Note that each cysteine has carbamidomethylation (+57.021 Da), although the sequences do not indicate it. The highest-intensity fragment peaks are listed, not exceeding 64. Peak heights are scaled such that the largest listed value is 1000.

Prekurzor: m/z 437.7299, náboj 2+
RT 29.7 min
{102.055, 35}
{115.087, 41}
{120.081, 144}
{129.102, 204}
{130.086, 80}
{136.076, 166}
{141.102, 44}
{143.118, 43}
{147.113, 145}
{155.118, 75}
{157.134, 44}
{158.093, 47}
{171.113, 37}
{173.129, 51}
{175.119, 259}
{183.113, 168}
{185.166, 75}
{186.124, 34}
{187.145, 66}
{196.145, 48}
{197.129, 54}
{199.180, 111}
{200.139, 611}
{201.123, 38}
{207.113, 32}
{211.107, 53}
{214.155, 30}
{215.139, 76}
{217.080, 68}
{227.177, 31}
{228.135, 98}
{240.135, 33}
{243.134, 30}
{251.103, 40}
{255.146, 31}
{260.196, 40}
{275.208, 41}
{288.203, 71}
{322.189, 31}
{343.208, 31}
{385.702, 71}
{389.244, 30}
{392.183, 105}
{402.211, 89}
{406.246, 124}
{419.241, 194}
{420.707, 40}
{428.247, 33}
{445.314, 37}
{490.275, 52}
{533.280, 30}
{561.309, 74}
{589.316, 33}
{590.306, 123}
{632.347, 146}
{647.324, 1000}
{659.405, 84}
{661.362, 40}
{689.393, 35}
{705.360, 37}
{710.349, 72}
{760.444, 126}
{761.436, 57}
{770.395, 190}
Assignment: NLGGNPFR (firm)
PTMs: none | Chemical formula: C38H59N13O11 | Calculated monoisotopic mass: 873.4457 Da | Mass error: -0.5 ppm | Backbone bonds with an ion: 6 of 7 | Observed mass: 873.445 Da | Order taken from the database: N1-L2
Matched peaks:
175.119 → y1
322.189 → y2
419.241 → y3
533.280 → y4
590.306 → y5
647.324 → y6
228.135 → b2
158.093 → y1-NH3
402.211 → y3-NH3
211.107 → b2-NH3
200.139 → a2
143.118 → internal LG-CO
171.113 → internal LG
120.081 → F immonium

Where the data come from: Sample conditions: run type: standard. Fragmentation used: HCD. Material: synthetic peptides.